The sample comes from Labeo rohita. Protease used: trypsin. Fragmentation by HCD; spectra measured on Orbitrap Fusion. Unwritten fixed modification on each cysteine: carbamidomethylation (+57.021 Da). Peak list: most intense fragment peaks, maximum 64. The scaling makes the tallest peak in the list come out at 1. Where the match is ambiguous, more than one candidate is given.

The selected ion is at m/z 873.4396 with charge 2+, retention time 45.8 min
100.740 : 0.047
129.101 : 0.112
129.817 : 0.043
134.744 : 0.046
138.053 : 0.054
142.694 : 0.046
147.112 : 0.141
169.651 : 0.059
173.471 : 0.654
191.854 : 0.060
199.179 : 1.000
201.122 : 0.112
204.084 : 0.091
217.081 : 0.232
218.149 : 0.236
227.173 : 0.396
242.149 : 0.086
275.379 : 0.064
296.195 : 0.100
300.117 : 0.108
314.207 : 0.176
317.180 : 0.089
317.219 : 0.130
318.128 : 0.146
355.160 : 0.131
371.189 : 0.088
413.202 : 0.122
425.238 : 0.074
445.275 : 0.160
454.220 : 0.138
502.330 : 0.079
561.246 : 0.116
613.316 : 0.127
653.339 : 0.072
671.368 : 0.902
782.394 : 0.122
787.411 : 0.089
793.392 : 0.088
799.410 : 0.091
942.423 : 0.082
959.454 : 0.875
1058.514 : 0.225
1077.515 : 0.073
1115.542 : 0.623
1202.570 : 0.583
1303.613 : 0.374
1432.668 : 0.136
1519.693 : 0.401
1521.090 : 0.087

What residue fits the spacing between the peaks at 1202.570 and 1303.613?
Observed difference: 101.043. Matching residue: threonine (T). Residue mass: 101.048.

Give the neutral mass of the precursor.
1744.865 Da [(m/z − 1.00728) × 2].

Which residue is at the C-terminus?
K, lysine.

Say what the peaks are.
a2 at 199.179, y6 at 671.368, y8 at 959.454, y10 at 1115.542, y11 at 1202.570, y14 at 1519.693, b2 at 227.173, y12 at 1303.613, y2 at 218.149, internal-SE at 217.081, y9 at 1058.514, b3 at 314.207, y4 at 445.275, internal-SET at 318.128, y1 at 147.112, y13 at 1432.668, internal-QPE at 355.160, y3 at 317.219, b6-H2O at 613.316, y7-NH3 at 782.394, y1-H2O at 129.101, y2-NH3 at 201.122, internal-SET-H2O at 300.117, b3-H2O at 296.195, y7 at 799.410, b8 at 787.411, y8-NH3 at 942.423, b4-H2O at 425.238

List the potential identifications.
LISETSGVCQPEQVAK 99%

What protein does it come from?
3-dehydrosphinganine reductase (ROHU_019718, A0A498N094), residues 245 to 260 (shared; other genes: 1).

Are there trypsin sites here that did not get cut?
Count: 0.

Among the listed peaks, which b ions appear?
b2, b3 and b8.